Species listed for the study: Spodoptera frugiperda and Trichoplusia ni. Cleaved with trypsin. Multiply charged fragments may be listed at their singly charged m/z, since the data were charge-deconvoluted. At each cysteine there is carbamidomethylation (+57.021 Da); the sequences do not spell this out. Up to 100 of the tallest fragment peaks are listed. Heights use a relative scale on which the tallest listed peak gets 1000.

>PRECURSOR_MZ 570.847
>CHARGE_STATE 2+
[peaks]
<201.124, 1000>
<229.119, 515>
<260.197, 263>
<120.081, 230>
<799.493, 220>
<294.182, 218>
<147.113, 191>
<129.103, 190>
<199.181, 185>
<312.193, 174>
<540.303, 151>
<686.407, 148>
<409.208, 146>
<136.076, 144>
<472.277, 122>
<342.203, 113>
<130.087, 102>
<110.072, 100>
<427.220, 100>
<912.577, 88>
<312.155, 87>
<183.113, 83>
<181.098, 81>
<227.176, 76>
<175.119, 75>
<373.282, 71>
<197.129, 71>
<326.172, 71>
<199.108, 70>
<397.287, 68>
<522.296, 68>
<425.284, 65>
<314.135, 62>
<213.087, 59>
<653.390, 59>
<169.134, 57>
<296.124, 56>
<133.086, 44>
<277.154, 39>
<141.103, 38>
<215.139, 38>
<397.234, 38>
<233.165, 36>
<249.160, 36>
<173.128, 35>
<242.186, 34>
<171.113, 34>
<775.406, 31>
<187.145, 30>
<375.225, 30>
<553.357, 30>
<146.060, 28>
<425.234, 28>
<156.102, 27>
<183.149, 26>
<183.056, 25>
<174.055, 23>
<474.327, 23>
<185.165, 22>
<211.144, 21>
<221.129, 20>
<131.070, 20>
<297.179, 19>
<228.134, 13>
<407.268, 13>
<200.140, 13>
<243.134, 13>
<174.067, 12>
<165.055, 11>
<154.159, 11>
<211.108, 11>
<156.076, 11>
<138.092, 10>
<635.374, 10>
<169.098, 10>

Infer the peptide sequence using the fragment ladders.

Given a precursor m/z of 570.847 and a charge of 2+, the neutral mass equals 1139.679 Da.

The y ladder begins at 19.018 (water plus a proton) and is read from the C-terminus:
y1 147.113: +128.095 = K
y2 260.197: +113.084 = L/I
y3 373.282: +113.085 = L/I
y4 474.327: +101.045 = T
y6 686.407: +212.080 = a gap that fits D + P (order open)
y7 799.493: +113.086 = L/I
y8 912.577: +113.084 = L/I
Last y ion to MH+: 228.11 = a gap that fits D + L/I, or E + V, or M + P (order open)

The b-ion series, read from the N-terminus, with a start of 1.007 (one proton):
b2 229.119: +228.112 = a gap that fits D + L/I, or E + V, or M + P (order open)
b3 342.203: +113.084 = L/I

That gives [228.112]LL[212.080]TLLK; these steps do not settle the rest. L stands for leucine or isoleucine, which have the same mass.

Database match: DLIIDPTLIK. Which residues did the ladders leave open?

228.112 Da is DL, whose residues add up to 228.111.
212.080 Da is DP, whose residues add up to 212.080.
Peptide mass: 1139.680 Da (calculated).

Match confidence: confident, 99%
Fragment assignments: y1 147.113, y2 260.197, y3 373.282, y4 474.327, y6 686.407, y7 799.493, y8 912.577, b2 229.119, b3 342.203, y1-H2O 129.103, y1-NH3 130.087, y2-H2O 242.186, b2-H2O 211.108, a2 201.124, int. PT-CO 171.113, int. PT-H2O 181.098, int. TL-CO 187.145, int. TL-H2O 197.129, int. PT 199.108, int. LI-CO 199.181, int. DP 213.087, int. TL 215.139, int. LI 227.176, int. PTL-H2O 294.182, int. DPT-H2O 296.124, int. PTL 312.193, int. DPT 314.135, int. IDP 326.172, int. IDPT 427.220